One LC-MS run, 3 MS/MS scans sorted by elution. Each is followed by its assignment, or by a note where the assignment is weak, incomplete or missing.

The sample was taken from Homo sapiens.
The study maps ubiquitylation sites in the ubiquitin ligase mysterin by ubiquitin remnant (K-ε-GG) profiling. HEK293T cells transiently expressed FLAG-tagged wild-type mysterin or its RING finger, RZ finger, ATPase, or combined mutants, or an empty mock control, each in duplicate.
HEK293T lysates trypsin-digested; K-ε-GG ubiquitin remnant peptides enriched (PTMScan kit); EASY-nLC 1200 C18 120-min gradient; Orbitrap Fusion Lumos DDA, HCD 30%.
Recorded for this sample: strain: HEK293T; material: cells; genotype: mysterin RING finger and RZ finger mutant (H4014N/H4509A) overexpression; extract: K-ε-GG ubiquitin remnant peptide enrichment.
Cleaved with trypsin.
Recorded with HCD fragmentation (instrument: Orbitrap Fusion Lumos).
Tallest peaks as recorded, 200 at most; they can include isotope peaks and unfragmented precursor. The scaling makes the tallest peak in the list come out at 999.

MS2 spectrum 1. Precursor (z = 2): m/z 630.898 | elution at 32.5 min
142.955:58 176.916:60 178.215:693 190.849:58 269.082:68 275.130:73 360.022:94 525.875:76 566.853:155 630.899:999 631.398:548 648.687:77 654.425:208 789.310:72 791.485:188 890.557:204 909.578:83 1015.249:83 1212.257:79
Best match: KK[GG]VHPAVVIR
Estimated probability: 0.70
Other contenders: K[GG]KVHPAVVIR (prob. 0.20)
The fragments leave the site open.
Protein's organism: Homo sapiens
Peak assignments for the first candidate: 630.899 parent(2+), 631.398 parent(2+) 13C, 654.425 y6, 890.557 y8, 791.485 y7, 566.853 y9(2+)

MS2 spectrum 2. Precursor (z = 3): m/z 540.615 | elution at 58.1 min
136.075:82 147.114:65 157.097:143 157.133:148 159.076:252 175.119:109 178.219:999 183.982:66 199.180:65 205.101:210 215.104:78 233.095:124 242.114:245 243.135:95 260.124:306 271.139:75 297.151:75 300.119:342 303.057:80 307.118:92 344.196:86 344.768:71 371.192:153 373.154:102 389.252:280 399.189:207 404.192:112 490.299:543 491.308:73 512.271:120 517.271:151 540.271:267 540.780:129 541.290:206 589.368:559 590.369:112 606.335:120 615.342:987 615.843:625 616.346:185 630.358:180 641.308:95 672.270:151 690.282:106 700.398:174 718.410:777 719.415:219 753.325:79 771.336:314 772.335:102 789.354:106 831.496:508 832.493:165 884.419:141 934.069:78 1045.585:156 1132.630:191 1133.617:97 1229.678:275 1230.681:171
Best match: SATMPSDVLEVTK[GG]K
Estimated probability: 0.99
Modified residues: a diglycine remnant of ubiquitin on K13 | Elemental formula: C68H118N18O25S | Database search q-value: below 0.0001 | Protein's organism: Homo sapiens
Peak assignments: 615.342 y10(2+), 718.410 y5, 615.843 y10(2+) 13C, 589.368 y4, 490.299 y3, 831.496 y6, 300.119 PSD internal, 771.336 b8-H2O, 260.124 b3, 389.252 y2, 1229.678 y10, 159.076 b2, 242.114 b3-H2O, 719.415 y5 13C, 205.101 TM-CO internal, 399.189 PSDV internal, 1132.630 y9, 616.346 y10(2+) 13C2, 700.398 y5-H2O, 1230.681 y10 13C, 832.493 y6 13C, 1045.585 y8, 672.270 b7-H2O, 884.419 b9-H2O, 233.095 TM internal, 512.271 PSDVL internal, 606.335 y10-H2O(2+), 590.369 y4 13C, 690.282 b7, 789.354 b8, 373.154 b4-H2O, 772.335 b8-H2O 13C, 243.135 LE internal, 344.196 TK[GG] internal, 215.104 DV internal, 147.114 y1

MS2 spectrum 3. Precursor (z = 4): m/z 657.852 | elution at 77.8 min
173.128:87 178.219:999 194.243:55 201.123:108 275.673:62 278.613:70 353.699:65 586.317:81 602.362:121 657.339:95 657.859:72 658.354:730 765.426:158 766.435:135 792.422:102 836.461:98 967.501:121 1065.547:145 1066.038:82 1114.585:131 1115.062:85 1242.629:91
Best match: ISTVVSSK[GG]EVNKFQMAYSNLLR
Estimated probability: 0.80
Other contenders: ISTVVSSKEVNK[GG]FQMAYSNLLR (prob. 0.10)
The fragments leave the site open.
Protein's organism: Homo sapiens
Peak assignments for the first candidate: 765.426 y6, 766.435 y6 13C, 1114.585 y18(2+), 602.362 y5, 967.501 y8, 201.123 b2, 792.422 y13(2+), 836.461 y7, 1242.629 y10, 173.128 a2